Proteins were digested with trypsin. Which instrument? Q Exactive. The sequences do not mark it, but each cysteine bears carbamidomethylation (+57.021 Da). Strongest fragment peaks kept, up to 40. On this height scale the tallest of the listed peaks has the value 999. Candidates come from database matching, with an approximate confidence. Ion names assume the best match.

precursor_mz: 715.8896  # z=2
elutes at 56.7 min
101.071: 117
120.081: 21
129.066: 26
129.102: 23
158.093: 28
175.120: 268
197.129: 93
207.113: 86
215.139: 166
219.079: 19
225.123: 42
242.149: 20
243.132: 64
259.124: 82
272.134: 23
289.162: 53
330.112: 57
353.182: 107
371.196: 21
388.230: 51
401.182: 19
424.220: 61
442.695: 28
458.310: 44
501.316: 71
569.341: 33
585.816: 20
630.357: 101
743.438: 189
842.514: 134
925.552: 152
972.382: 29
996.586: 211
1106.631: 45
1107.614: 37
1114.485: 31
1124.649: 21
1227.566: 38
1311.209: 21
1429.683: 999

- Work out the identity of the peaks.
  175.120 (y1 +R) | 289.162 (y2 +N) | 388.230 (y3 +V) | 501.316 (y4 +I) | 630.357 (y5 +E) | 743.438 (y6 +L) | 842.514 (y7 +V) | 243.132 (b2 +EI) | 371.196 (b3 +Q) | 158.093 (y1-NH3) | 272.134 (y2-NH3) | 925.552 (y8-CH4SO) | 996.586 (y9-CH4SO) | 1124.649 (y10-CH4SO) | 585.816 (y10-H2O++) | 225.123 (b2-H2O) | 353.182 (b3-H2O) | 424.220 (b4-H2O) | 215.139 (a2) | 101.071 (immonium Q)

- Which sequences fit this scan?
  EIQAM(ox)VLEIVNR
Confidence: high, 99%

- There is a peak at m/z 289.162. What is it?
  The identity of the m/z 289.162 peak is y2: the last 2 residues (NR), charge 1+.

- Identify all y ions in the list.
  y1, y2, y3, y4, y5, y6 and y7.

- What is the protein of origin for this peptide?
  Dicarboxylate/amino acid:cation symporter (HMPREF9195_02032, A0AA87NQA9, Treponema medium), residues 159 to 170.

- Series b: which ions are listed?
  b2 and b3.